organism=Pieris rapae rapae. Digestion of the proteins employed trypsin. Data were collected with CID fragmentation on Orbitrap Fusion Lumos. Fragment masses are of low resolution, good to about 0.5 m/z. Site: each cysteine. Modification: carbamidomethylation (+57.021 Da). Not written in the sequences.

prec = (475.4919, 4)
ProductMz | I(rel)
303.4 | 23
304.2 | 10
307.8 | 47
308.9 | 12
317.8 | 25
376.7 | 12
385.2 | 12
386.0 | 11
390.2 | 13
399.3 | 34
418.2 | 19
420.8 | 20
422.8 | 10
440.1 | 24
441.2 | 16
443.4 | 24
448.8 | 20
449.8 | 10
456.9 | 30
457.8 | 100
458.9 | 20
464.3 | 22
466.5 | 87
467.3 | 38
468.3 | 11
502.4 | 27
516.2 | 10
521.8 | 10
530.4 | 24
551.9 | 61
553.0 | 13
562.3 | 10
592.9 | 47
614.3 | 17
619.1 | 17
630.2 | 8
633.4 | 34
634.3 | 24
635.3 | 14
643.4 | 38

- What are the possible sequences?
  ERPNHYVYPEPVKDR
Posterior probability: 99%
Also possible: none in contention

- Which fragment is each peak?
  y3 418.2 | y5 614.3 | y5 2+ 307.8 | y7 2+ 420.8 | y8 2+ 502.4 | y9 2+ 551.9 | y10 2+ 633.4 | b5 2+ 317.8 | b6 2+ 399.3 | b7 2+ 448.8 | b8 2+ 530.4 | b10 2+ 643.4

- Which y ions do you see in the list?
  y3, y5, y7, y8, y9 and y10.

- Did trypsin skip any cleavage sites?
  The count is 1, after K13.